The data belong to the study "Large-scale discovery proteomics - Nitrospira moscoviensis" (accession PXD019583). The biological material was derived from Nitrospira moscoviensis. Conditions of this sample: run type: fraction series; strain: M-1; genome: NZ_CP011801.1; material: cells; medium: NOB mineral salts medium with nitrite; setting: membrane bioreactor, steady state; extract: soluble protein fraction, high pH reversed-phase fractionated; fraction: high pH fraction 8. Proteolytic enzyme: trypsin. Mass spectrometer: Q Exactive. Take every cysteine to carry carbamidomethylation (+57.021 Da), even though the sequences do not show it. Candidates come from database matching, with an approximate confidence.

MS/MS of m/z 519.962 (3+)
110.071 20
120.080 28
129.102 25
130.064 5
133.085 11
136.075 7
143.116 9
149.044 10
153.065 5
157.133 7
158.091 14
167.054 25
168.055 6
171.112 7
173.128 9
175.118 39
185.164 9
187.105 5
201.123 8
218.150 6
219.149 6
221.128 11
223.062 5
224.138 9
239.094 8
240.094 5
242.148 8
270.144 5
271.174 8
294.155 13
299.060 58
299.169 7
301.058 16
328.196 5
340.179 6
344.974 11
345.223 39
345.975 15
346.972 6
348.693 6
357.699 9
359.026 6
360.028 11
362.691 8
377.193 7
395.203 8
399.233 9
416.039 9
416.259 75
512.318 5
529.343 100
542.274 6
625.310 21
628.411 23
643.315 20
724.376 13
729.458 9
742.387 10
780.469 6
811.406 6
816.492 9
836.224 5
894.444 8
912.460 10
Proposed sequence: GVHTFTVSTVIAGLR
Conf.: 99%
Share of listed intensity explained: 64%; Backbone bonds with an ion: 11 of 14; From protein: Glycoside hydrolase 15-related protein (NITMOv2_4215, A0A0K2GIA9); Protein positions: 462-476; Protein's organism: Nitrospira moscoviensis; Measured neutral mass: 1556.864 Da; Order not shown by the fragments: G1-H3, G13-L14
Annotation: y5 = 529.343, y4 = 416.259, y3 = 345.223, y1 = 175.118, immonium F = 120.080, a2 = 129.102, y6 = 628.411, b6-H2O = 625.310, b6 = 643.315, immonium H = 110.071, y1-NH3 = 158.091, b7-H2O = 724.376, b3 = 294.155, b7 = 742.387, b9-H2O = 912.460, int TV-CO = 173.128, y8 = 816.492, y7 = 729.458, y4-NH3 = 399.233, int GL-CO = 143.116, int IAG = 242.148, y2-NH3 = 271.174, int TV = 201.123, b7-H2O 2+ = 362.691, b4 = 395.203, b4-H2O = 377.193, int GL = 171.112, b8-H2O = 811.406, b5 = 542.274, y5-NH3 = 512.318, y3-NH3 = 328.196, int VS = 187.105